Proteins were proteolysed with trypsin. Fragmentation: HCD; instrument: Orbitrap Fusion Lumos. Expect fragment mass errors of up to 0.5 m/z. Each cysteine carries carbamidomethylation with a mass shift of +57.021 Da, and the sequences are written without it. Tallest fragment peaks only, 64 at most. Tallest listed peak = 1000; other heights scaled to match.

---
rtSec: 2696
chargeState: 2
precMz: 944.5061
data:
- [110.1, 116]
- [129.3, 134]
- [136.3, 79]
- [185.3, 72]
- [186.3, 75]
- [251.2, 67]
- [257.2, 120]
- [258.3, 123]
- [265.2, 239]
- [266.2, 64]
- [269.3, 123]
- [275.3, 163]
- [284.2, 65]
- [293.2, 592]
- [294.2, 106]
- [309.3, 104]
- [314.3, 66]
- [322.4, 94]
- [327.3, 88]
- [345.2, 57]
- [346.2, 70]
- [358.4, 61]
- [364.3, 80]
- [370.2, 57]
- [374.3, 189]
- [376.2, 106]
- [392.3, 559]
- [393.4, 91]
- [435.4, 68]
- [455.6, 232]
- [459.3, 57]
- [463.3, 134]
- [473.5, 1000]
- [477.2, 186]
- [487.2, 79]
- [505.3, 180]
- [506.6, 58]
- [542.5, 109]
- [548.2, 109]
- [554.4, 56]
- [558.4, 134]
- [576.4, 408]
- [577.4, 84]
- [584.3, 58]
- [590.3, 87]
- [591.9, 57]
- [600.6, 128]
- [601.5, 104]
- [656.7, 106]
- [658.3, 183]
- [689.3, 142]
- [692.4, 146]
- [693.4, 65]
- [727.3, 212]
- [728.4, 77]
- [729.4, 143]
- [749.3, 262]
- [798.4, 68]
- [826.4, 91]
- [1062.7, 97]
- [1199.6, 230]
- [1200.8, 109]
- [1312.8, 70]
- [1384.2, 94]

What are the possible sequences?
EYVIALHMTTAGKPTQK
Match confidence: confident

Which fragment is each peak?
y(4) = 473.5, b(2) = 293.2, b(3) = 392.3, b(5) = 576.4, y(14)^2 = 749.3, a(2) = 265.2, y(11) = 1199.6, b(3)-18 = 374.3, a(4) = 477.2, y(6) = 658.3, b(4) = 505.3, y(2) = 275.3, y(13)^2 = 692.4, y(7) = 729.4, b(6) = 689.3, b(5)-18 = 558.4, y(11)^2 = 600.6, y(2)-17 = 258.3, y(2)-18 = 257.2, immonium H = 110.1, a(5) = 548.2, y(11)+i = 1200.8, y(3) = 376.2, y(10) = 1062.7, b(7) = 826.4, b(3)+i = 393.4, b(5)+i = 577.4, a(3) = 364.3, b(4)-18 = 487.2, immonium Y = 136.3, y(12) = 1312.8, y(3)-18 = 358.4, y(5)-17 = 584.3

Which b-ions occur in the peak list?
b2, b3, b4, b5, b6 and b7.

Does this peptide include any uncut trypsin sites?
It has none.

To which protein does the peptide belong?
Recoverin (Rcvrn, P34057), residues 85 to 101.

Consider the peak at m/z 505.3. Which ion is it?
The peak at m/z 505.3 is b(4): the first 4 residues (EYVI), charge 1+.